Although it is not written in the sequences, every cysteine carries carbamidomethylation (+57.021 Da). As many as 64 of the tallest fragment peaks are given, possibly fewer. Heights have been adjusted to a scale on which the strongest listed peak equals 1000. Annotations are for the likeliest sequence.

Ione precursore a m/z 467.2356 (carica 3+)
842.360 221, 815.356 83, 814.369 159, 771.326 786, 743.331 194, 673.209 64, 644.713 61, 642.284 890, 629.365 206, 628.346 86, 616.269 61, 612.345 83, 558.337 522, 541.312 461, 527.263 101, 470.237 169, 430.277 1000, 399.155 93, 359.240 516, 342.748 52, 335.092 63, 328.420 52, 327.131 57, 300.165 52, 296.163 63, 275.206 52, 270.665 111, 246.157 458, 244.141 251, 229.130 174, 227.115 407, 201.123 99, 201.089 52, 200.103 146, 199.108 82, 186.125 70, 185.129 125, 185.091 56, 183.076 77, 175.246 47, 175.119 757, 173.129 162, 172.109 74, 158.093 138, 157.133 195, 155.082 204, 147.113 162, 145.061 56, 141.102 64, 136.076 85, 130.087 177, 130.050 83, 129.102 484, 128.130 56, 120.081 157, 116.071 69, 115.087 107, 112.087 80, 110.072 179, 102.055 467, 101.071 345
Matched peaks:
430.277  y4
642.284  b6
771.326  b7
175.119  y1
558.337  y5
359.240  y3
102.055  immonium E
541.312  y5-17
246.157  y2
227.115  b2-17
101.071  immonium Q
244.141  b2
842.360  b8
157.133  internal-AI-28
743.331  a7
229.130  y2-17
470.237  b4
814.369  a8
200.103  internal-AQ
158.093  y1-17
185.129  internal-AI
527.263  b5
612.345  y6-17
112.087  immonium R-17
183.076  internal-EA-18
172.109  internal-AQ-28
201.089  internal-EA
Candidate sequences: {"SRPEGDEAQAIAR": "secure"}
Mods: none; Molecular formula: C56H94N20O22; Theoretical neutral mass: 1398.6852 Da; Precursor error: -0.1 ppm; From protein: Acetyl-coenzyme A synthetase (acsA, A0A0H3M171); Residues the ladder does not order: S1-R2, P3-E4

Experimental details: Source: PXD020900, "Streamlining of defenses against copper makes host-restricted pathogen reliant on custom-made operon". Taxon: Bordetella bronchiseptica. Proteins were subjected to digestion with trypsin. Note that the instrument was Q Exactive.